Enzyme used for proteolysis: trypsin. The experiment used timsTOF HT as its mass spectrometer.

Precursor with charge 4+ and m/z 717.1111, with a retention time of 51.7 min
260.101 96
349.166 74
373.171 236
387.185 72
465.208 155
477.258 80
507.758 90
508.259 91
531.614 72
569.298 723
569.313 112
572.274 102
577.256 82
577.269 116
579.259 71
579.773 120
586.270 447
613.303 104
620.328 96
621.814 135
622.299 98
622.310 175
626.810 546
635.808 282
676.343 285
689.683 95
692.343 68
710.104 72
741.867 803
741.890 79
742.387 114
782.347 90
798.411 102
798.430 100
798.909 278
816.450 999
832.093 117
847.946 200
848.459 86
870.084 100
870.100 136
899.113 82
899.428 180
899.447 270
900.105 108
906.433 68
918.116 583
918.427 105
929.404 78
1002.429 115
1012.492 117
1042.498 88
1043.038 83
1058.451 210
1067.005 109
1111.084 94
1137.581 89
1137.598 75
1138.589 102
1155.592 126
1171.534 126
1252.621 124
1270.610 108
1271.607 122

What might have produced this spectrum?
IGSDGQSHFIEVIMVDPSHPVIASDSK
Confidence: 0.99
Other possibilities: none in contention

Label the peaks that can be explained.
y3 = 349.166 | y6 = 620.328 | y8 = 816.450 | y9^2 = 477.258 | y11 = 1137.598 | y11^2 = 569.298 | y12 = 1252.621 | y12^2 = 626.810 | y13^2 = 676.343 | y14^2 = 741.867 | y15^2 = 798.411 | y16^2 = 847.946 | y20^2 = 1111.084 | y24^3 = 870.100 | y25^3 = 899.113 | y26^3 = 918.116 | b4 = 373.171 | b8 = 782.347 | b9 = 929.404 | b9^2 = 465.208 | b10 = 1042.498 | b11 = 1171.534 | b11^2 = 586.270 | b12 = 1270.610 | b12^2 = 635.808 | b13^2 = 692.343 | y8-18 = 798.430 | b11-18^2 = 577.269 | internal IASD = 387.185 | b12 M+1 = 1271.607

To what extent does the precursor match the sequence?
The calculated m/z comes out at 717.1076, for an error of +4.8 ppm.

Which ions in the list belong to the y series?
y3, y6, y8, y9, y11, y12, y13, y14, y15, y16, y20, y24, y25 and y26.

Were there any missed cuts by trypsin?
No missed cleavages.

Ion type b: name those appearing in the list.
b4, b8, b9, b10, b11, b12 and b13.